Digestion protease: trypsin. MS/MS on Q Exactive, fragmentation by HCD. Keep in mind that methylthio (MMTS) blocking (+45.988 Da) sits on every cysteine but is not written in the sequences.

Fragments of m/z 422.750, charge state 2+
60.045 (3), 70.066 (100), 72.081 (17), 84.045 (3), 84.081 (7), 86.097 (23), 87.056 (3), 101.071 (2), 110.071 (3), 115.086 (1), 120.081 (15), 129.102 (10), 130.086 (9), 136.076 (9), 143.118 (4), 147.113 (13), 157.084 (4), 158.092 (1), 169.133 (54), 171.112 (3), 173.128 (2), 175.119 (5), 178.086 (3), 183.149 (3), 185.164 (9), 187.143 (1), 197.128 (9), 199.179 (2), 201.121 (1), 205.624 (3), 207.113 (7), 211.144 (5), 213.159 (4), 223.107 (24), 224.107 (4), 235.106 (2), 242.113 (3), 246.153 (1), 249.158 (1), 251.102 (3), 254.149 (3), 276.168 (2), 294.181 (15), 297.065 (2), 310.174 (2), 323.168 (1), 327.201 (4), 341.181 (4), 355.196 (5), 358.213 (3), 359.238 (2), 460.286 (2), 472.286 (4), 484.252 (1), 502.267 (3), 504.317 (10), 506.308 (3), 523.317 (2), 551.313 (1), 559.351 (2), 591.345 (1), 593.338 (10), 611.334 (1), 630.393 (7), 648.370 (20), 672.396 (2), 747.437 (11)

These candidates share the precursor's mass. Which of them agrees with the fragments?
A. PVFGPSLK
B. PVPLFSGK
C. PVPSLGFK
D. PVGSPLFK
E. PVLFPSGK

(D)

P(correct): 0.99
Ion assignments: imm S 60.045, imm P 70.066, imm V 72.081, imm K-NH3 84.081, imm L/I 86.097, imm F 120.081, y1-H2O 129.102, y1-NH3 130.086, y1 147.113, a2 169.133, internal PL-CO 183.149, b2 197.128, internal PL 211.144, internal GSP 242.113, b3 254.149, y2-H2O 276.168, y2 294.181, b4-H2O 323.168, b4 341.181, internal GSPL 355.196, internal PLF 358.213, y4 504.317, b6 551.313, y5 591.345, y6 648.370, y7 747.437